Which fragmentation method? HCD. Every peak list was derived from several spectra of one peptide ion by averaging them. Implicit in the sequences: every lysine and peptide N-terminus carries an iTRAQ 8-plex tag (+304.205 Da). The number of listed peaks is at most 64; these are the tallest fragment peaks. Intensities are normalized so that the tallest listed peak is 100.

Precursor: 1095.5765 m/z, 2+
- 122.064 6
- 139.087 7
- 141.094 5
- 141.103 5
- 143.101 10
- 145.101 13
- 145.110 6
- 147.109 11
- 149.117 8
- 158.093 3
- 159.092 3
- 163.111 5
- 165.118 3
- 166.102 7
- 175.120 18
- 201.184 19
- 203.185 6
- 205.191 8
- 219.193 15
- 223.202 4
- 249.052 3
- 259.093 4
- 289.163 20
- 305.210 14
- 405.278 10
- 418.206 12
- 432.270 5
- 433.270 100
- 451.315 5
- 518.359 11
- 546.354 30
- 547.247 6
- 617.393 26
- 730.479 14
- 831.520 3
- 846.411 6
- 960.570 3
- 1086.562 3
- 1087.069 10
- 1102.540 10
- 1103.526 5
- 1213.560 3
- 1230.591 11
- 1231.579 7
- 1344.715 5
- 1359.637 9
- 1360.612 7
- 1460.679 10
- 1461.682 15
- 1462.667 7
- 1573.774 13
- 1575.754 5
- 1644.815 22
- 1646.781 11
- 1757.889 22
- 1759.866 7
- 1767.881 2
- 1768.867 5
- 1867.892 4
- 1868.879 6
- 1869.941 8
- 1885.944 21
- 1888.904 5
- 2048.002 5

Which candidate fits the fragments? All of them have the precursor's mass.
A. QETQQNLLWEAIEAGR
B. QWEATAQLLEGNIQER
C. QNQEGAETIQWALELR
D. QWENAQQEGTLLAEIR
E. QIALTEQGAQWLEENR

Result: E, QIALTEQGAQWLEENR. b and y ions that find a matching peak: 3 for A, 3 for B, 3 for C, 3 for D and 18 for E.

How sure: near certain, 99%
What each peak is: 158.09 = y1-NH3+, 159.09 = imm. W, 175.12 = y1+, 259.09 = int(EE), 289.16 = y2+, 305.21 = tag ion, 405.28 = a1+, 418.21 = y3+, 433.27 = b1+, 518.36 = a2+, 546.35 = b2+, 547.25 = y4+, 617.39 = b3+, 730.48 = b4+, 831.52 = b5+, 846.41 = y6+, 960.57 = b6+, 1086.56 = p-H2O++, 1087.07 = p-NH3++, 1102.54 = y9+, 1103.53 = y9+ iso1, 1213.56 = y10-NH3+, 1230.59 = y10+, 1231.58 = y10+ iso1, 1359.64 = y11+, 1460.68 = y12+, 1461.68 = y12+ iso1, 1462.67 = y12+ iso2, 1573.77 = y13+, 1644.82 = y14+, 1757.89 = y15+